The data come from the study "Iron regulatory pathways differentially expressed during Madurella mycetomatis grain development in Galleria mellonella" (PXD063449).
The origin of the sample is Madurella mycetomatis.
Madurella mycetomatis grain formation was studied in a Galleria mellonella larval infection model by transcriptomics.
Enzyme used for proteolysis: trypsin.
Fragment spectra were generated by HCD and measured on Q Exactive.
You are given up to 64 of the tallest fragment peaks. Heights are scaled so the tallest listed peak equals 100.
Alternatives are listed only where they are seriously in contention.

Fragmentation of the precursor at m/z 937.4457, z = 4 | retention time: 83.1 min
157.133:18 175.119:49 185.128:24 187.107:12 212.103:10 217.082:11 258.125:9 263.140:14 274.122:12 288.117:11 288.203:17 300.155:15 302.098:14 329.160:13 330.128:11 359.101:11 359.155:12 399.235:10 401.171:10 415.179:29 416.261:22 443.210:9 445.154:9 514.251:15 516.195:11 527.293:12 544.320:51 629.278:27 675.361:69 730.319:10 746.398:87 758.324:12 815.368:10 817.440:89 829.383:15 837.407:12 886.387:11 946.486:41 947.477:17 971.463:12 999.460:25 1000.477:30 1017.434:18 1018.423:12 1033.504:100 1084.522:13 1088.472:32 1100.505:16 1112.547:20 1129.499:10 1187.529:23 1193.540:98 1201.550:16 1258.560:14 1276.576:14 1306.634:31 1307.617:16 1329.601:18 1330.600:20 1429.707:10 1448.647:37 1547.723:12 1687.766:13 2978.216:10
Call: LADDVDLEQIAAETHGYVGSDVAALC[Carbamidomethyl]SEAAMQQIR (99%)
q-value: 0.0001; Protein's organism: Madurella mycetomatis; Order not shown by the fragments: L1-A2, L7-Q9, A11-D21, V22-A24
Annotation:
157.133 18 a2
175.119 49 y1
185.128 24 b2
187.107 12 n/a
212.103 10 n/a
217.082 11 internal SE
258.125 9 n/a
263.140 14 internal YV
274.122 12 internal LC[Carbamidomethyl]
288.117 11 internal SEA
288.203 17 y2
300.155 15 b3
302.098 14 internal ADD
329.160 13 n/a
330.128 11 internal DDV
359.101 11 n/a
359.155 12 internal VGSD
399.235 10 y3-17
401.171 10 n/a
415.179 29 b4
416.261 22 y3
443.210 9 internal DVDL
445.154 9 internal DDVD
514.251 15 b5
516.195 11 n/a
527.293 12 y4-17
544.320 51 y4
629.278 27 b6
675.361 69 y5
730.319 10 n/a
746.398 87 y6
758.324 12 n/a
815.368 10 n/a
817.440 89 y7
829.383 15 n/a
837.407 12 n/a
886.387 11 n/a
946.486 41 y8
947.477 17 n/a
971.463 12 a9
999.460 25 b9
1000.477 30 n/a
1017.434 18 n/a
1018.423 12 n/a
1033.504 100 y9
1084.522 13 n/a
1088.472 32 n/a
1100.505 16 b21^2+
1112.547 20 b10
1129.499 10 n/a
1187.529 23 n/a
1193.540 98 y10
1201.550 16 n/a
1258.560 14 n/a
1276.576 14 n/a
1306.634 31 y11
1307.617 16 n/a
1329.601 18 n/a
1330.600 20 n/a
1429.707 10 n/a
1448.647 37 n/a
1547.723 12 n/a
1687.766 13 n/a
2978.216 10 n/a